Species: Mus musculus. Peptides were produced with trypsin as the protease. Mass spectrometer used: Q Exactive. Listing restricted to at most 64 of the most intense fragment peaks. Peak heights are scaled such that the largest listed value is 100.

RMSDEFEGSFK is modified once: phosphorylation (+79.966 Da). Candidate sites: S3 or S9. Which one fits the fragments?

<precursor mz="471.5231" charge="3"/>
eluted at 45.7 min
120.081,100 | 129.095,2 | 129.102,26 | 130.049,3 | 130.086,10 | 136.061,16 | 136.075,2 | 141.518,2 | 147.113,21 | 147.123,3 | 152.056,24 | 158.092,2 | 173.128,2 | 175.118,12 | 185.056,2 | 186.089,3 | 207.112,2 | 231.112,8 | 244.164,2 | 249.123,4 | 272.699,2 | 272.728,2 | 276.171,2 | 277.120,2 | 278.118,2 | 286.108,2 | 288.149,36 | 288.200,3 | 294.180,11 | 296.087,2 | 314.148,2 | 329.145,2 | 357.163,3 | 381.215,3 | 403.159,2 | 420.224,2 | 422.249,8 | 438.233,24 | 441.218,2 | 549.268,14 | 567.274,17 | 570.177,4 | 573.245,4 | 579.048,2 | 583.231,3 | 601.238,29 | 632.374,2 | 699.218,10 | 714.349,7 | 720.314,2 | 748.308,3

S3 is the modified position, so the peptide reads RMS(ph)DEFEGSFK. A modification at S3 accounts for y4 at 438.233, y5 at 567.274 and b5 at 699.218, whereas one at S9 does not.

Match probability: 0.99
Peak assignments: 120.08 immonium F | 129.10 y1-H2O | 130.09 y1-NH3 | 147.11 y1 | 249.12 int. EF-CO | 276.17 y2-H2O | 277.12 int. EF | 288.15 b2 | 294.18 y2 | 381.22 y3 | 420.22 y4-H2O | 438.23 y4 | 549.27 y5-H2O | 567.27 y5 | 570.18 b4 | 601.24 b5-H3PO4 | 699.22 b5 | 714.35 y6 | 748.31 b6-H3PO4